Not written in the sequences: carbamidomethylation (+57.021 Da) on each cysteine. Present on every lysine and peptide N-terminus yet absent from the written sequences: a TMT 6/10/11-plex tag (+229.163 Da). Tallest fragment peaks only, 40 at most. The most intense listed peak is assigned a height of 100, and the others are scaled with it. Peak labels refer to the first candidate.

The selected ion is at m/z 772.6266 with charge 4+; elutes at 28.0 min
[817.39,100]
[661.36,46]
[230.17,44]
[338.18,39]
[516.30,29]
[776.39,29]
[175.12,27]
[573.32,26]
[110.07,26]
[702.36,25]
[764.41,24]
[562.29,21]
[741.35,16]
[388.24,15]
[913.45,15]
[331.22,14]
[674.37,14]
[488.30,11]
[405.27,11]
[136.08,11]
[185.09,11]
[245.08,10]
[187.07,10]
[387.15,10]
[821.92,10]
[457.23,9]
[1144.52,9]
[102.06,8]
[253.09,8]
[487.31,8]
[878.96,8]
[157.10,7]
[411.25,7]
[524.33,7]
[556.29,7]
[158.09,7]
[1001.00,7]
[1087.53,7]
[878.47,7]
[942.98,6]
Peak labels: 175.12 is y1 +R, 562.29 is y5, 661.36 is y6 +V, 776.39 is y7 +D, 913.45 is y8 +H, 457.23 is y8²⁺, 764.41 is y11²⁺ +KEQ, 821.92 is y12²⁺ +D, 878.47 is y13²⁺ +L, 942.98 is y14²⁺ +E, 1087.53 is y17²⁺ +SSD, 331.22 is b1 +T, 388.24 is b2 +G, 516.30 is b3 +Q, 573.32 is b4 +G, 702.36 is b5 +E, 817.39 is b6 +D, 158.09 is y1-NH3, 556.29 is b4-NH3, 488.30 is a3, 674.37 is a5, 157.10 is internal-PS-CO, 185.09 is internal-PS, 187.07 is internal-GE, 245.08 is internal-ED, 253.09 is internal-HD, 387.15 is internal-DPSS, 487.31 is internal-KE, 102.06 is immonium E, 110.07 is immonium H, 230.17 is cleaved tag, 878.96 is y13²⁺ isotope
Peptide call: TGQGEDPSSDELDKEQHDVTNATR
Estimated confidence: secure
Other candidates: -
Mods: only the fixed ones; Monoisotopic mass: 3086.4794 Da; Bonds covered: 16 of 23; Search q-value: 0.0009; Measured neutral mass: 3086.477 Da

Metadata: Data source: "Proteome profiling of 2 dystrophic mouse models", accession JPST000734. Source organism: Mus musculus. The sample: strain: C57BL/6 background; material: tibialis anterior muscle; health: mixed: healthy and Duchenne muscular dystrophy models; time: 80 weeks of age; multiplexed genotypes: wild type, mdx, mdx52 (3 mice each); fraction: IEF fraction 22. Digestion enzyme: trypsin. Fragmentation was carried out by HCD, with Q Exactive as the instrument.